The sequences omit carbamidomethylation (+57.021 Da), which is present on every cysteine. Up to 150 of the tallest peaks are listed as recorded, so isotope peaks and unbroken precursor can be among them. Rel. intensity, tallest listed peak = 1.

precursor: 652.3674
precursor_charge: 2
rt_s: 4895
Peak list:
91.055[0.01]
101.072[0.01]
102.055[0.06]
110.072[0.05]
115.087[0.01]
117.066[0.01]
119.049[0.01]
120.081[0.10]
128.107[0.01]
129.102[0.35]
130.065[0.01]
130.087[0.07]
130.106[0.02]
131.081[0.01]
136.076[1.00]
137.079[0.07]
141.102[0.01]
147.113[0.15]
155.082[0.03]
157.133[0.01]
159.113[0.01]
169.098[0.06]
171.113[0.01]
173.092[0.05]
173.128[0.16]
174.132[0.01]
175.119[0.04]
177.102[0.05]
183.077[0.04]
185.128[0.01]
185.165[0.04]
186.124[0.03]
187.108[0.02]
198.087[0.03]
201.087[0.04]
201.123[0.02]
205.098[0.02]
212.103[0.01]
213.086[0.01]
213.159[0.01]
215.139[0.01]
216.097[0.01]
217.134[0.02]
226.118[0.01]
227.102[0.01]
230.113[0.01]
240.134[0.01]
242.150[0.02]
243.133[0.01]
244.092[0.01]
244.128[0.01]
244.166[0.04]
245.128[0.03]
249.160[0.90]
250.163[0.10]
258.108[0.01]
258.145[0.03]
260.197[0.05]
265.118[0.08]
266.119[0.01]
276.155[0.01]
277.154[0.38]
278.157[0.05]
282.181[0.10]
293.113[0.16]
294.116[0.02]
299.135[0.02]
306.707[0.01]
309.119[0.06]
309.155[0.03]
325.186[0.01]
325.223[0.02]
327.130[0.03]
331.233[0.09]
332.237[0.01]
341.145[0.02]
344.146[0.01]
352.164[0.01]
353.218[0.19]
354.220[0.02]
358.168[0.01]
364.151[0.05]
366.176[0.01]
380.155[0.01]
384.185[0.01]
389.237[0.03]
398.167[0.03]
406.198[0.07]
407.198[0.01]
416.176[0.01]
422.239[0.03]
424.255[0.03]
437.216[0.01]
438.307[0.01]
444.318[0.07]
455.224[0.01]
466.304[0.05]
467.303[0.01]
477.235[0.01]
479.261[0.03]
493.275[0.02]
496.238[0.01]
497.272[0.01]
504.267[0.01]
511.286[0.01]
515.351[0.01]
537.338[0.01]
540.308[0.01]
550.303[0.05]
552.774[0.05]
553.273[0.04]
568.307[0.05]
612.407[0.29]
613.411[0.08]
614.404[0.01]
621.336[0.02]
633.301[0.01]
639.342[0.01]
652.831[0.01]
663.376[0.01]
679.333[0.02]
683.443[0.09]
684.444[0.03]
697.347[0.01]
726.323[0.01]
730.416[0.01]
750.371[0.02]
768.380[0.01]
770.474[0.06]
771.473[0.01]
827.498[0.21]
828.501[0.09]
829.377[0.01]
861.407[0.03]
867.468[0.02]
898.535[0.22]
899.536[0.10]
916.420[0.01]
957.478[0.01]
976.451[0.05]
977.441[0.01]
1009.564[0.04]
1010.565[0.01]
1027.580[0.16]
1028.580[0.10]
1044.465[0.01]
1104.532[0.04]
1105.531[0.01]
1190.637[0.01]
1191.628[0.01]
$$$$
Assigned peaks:
y1 +K 147.11
y2 +I 260.20
y3 +A 331.23
y4 +L 444.32
y5 +A 515.35
y6 +P 612.41
y6^2 306.71
y7 +A 683.44
y8 +S 770.47
y9 +G 827.50
y10 +A 898.54
y11 +E 1027.58
y12 +Y 1190.64
b2 +LY 277.15
b3 +E 406.20
b4 +A 477.24
y1-H2O 129.10
y1-NH3 130.09
y11-H2O 1009.56
a2 249.16
internal AP-CO 141.10
internal AL-CO 157.13
internal AP 169.10
internal EA-CO 173.09
internal EA-H2O 183.08
internal AL 185.13
internal AGS-H2O 198.09
internal EA 201.09
internal AGS 216.10
internal APA 240.13
internal EAG 258.11
internal YE-CO 265.12
internal PAL 282.18
internal YE 293.11
internal APAL 353.22
internal YEA 364.15
internal PALAI 466.30
imm(E) 102.06
imm(Y) 136.08
y1-H2O 13C 130.11
imm(Y) 13C 137.08
a2 13C 250.16
internal YE-CO 13C 266.12
b2 13C 278.16
internal YE 13C 294.12
y3 13C 332.24
internal APAL 13C 354.22
b3 13C 407.20
internal PALAI 13C 467.30
y6 13C 613.41
y7 13C 684.44
y8 13C 771.47
y9 13C 828.50
y10 13C 899.54
y11-H2O 13C 1010.57
y11 13C 1028.58
Proposed peptide: LYEAGSAPALAIK
ID confidence: near certain
PTMs: none
Molecular formula: C60H98N14O18
Calculated mass: 1302.7184 Da
Precursor mass error: +1.5 ppm
Share of listed intensity explained: 75%
Cleavages seen: 12 of 12
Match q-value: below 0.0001
Source protein: Photosystem I reaction center subunit III (LOC100807732, A0A0R4J389)
Protein's organism: Glycine max
Measured neutral mass: 1302.720 Da
Stretches of unproven order: none

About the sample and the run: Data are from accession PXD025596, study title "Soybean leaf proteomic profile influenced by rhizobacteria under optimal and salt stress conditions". Organism of origin: Glycine max. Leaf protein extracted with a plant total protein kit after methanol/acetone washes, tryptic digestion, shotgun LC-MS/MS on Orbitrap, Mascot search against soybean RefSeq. Conditions of this sample: material: leaf; setting: growth chamber, vermiculite; time: 28 days after planting. Protease used: trypsin. Tandem mass spectra were obtained on Q Exactive HF.